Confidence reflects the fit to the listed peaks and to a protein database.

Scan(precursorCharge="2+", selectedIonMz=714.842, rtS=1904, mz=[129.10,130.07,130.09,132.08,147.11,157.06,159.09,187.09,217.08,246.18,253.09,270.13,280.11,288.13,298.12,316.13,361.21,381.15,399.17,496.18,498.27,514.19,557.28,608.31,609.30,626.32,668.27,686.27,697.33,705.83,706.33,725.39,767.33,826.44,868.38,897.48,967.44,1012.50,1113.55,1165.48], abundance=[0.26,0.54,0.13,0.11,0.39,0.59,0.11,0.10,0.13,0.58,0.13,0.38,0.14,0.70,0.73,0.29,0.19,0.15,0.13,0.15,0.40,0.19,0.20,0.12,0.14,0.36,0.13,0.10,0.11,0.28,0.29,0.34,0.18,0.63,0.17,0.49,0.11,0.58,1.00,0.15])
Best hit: EWTDATVQHDVK
ID confidence: firm
Theoretical neutral mass: 1427.6681 Da
Matched intensity: 77%
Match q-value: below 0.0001
From protein: Delta-aminolevulinic acid dehydratase (100120866, A0A7M7G5S9)
Precursor neutral mass: 1427.669 Da
Residues the ladder does not order: E1-W2
Annotation: y1 at 147.11, y2 at 246.18, y3 at 361.21, y4 at 498.27, y5 at 626.32, y6 at 725.39, y7 at 826.44, y8 at 897.48, y9 at 1012.50, y10 at 1113.55, y10(2+) at 557.28, b2 at 316.13, y1-H2O at 129.10, y1-NH3 at 130.09, y5-H2O at 608.31, y5-NH3 at 609.30, b2-H2O at 298.12, b3-H2O at 399.17, b4-H2O at 514.19, b6-H2O at 686.27, b10-H2O at 1165.48, a2 at 288.13, precursor-H2O(2+) at 705.83, int TD at 217.08, int HD at 253.09, int QHD at 381.15, Imm-W at 159.09, precursor-H2O(2+) iso1 at 706.33

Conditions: The sample material stems from Nasonia vitripennis. Enzyme used for proteolysis: trypsin. MS/MS acquired on Q Exactive HF.